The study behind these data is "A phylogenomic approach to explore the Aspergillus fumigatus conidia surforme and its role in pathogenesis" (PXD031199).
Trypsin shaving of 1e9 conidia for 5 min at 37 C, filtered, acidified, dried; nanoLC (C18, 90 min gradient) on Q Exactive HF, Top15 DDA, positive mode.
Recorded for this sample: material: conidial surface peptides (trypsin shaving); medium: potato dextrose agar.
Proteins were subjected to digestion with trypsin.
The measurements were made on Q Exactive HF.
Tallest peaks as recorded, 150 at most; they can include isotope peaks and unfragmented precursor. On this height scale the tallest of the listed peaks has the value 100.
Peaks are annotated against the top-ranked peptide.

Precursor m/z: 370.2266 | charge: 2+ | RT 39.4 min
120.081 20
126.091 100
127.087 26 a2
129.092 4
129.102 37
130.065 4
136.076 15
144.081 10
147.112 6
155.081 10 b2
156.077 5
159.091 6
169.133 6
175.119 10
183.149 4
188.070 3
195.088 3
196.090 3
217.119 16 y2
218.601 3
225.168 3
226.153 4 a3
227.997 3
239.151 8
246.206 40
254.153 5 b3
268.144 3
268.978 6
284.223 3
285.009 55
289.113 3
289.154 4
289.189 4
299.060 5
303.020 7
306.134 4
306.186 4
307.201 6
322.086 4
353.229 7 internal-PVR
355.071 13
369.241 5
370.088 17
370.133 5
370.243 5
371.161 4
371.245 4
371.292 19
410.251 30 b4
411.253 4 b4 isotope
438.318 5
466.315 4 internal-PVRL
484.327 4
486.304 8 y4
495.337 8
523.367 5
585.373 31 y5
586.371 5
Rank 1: GPVRLPT - medium, 80%
Neutral mass: 738.439 Da